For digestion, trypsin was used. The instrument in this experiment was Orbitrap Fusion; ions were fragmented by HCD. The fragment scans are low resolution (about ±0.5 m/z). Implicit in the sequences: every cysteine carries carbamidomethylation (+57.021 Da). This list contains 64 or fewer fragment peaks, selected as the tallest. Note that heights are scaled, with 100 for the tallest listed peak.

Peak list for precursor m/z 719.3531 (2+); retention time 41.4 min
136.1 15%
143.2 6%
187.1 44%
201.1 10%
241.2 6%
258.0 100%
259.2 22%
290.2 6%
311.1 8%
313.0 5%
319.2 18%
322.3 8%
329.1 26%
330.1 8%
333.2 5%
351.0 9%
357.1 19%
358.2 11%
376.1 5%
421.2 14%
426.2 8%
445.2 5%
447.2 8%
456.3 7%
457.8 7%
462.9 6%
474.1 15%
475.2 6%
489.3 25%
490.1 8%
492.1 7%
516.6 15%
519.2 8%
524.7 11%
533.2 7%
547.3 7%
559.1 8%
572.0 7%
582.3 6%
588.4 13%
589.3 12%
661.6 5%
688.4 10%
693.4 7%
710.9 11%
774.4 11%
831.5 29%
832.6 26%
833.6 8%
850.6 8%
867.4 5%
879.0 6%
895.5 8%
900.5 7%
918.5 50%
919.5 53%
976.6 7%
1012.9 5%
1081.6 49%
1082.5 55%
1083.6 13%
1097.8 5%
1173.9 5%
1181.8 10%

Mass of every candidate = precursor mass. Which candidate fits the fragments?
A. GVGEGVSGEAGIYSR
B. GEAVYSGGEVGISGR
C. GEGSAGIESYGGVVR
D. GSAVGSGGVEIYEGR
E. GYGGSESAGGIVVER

B; GEAVYSGGEVGISGR.

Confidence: 99%
Identified fragments:
136.1  Imm-Y
187.1  b2
258.0  b3
319.2  y3
329.1  a4
357.1  b4
489.3  y5
490.1  y5 M+1
588.4  y6
693.4  a8
774.4  y8
831.5  y9
850.6  b9
900.5  y10-H2O
918.5  y10
1081.6  y11